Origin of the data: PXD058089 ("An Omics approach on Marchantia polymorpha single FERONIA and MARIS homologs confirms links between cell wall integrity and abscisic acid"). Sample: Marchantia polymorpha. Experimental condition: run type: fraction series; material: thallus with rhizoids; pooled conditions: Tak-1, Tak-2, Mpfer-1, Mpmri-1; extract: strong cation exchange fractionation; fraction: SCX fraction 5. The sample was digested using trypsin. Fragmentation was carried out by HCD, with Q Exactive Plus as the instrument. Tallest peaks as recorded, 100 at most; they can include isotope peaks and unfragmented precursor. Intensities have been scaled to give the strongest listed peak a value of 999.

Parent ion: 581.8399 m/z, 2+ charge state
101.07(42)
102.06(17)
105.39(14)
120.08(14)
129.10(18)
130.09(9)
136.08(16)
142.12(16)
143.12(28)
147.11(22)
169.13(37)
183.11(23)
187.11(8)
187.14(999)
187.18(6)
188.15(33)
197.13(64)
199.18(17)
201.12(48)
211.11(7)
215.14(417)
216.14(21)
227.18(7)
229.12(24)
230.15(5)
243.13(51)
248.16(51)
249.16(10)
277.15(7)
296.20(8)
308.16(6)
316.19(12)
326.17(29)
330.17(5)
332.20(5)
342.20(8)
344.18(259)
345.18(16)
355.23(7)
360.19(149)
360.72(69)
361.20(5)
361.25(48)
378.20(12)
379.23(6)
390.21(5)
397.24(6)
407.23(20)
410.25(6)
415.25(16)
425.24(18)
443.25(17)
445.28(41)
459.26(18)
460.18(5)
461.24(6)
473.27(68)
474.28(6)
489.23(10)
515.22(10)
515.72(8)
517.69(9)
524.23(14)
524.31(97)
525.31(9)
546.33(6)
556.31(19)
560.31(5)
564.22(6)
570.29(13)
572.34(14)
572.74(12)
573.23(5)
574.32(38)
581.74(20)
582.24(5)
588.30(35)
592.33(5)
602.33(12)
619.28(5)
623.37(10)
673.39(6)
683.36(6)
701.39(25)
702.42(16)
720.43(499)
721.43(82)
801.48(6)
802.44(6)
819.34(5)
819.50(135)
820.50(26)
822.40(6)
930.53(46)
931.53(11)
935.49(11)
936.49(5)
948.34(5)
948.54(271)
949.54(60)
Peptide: TLEVPVYITK [99%]
Modifications: none; Error: +0.6 ppm; Share of listed intensity explained: 86%; Precursor neutral mass: 1161.665 Da; Stretches of unproven order: T1-L2
Labelled peaks: 102.06 = imm(E); 129.10 = y(1)-H2O; 130.09 = y(1)-NH3; 136.08 = imm(Y); 147.11 = y(1); 187.14 = a(2); 188.15 = a(2) 13C; 197.13 = b(2)-H2O; 201.12 = internal EV-CO; 211.11 = internal EV-H2O; 215.14 = b(2); 216.14 = b(2) 13C; 229.12 = internal EV; 230.15 = y(2)-H2O; 243.13 = internal LE; 248.16 = y(2); 249.16 = internal YI-CO; 277.15 = internal YI; 296.20 = internal VPV; 316.19 = a(3); 326.17 = b(3)-H2O; 342.20 = internal LEV; 344.18 = b(3); 345.18 = b(3) 13C; 360.19 = internal PVY; 360.72 = y(6)++; 361.25 = y(3); 378.20 = internal YIT; 410.25 = y(7)++; 415.25 = a(4); 425.24 = b(4)-H2O; 443.25 = b(4); 459.26 = internal VPVY; 473.27 = internal PVYI; 474.28 = internal PVYI 13C; 524.31 = y(4); 525.31 = y(4) 13C; 574.32 = internal PVYIT; 623.37 = y(5); 702.42 = y(6)-H2O; 720.43 = y(6); 721.43 = y(6) 13C; 801.48 = y(7)-H2O; 802.44 = b(7); 819.50 = y(7); 820.50 = y(7) 13C; 930.53 = y(8)-H2O; 931.53 = y(8)-H2O 13C; 948.54 = y(8); 949.54 = y(8) 13C